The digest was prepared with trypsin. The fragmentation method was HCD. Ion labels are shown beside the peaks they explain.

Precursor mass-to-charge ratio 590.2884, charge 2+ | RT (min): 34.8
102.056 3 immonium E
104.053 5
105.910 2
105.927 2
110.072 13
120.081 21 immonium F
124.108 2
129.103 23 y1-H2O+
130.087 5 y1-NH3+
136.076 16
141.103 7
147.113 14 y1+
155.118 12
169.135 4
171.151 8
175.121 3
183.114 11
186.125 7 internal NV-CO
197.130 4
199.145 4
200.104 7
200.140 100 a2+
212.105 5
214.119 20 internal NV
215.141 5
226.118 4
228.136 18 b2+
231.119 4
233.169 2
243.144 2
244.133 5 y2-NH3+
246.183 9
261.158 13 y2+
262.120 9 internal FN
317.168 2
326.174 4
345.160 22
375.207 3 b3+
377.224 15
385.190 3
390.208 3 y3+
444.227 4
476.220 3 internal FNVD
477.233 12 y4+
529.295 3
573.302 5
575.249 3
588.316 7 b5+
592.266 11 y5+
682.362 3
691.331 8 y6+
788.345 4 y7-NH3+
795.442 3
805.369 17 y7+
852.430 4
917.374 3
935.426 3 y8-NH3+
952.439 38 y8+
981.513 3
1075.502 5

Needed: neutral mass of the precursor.
The neutral mass is 1178.562 Da, from (m/z − 1.00728) × 2.

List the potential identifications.
NIFNVDSENK
Match confidence: very strong

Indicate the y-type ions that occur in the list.
y1, y2, y3, y4, y5, y6, y7 and y8.

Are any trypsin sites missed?
Zero missed sites.

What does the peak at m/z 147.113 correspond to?
What appears at m/z 147.113 is y1+, namely the last residue (K), charge 1+.

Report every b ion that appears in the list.
b2, b3 and b5.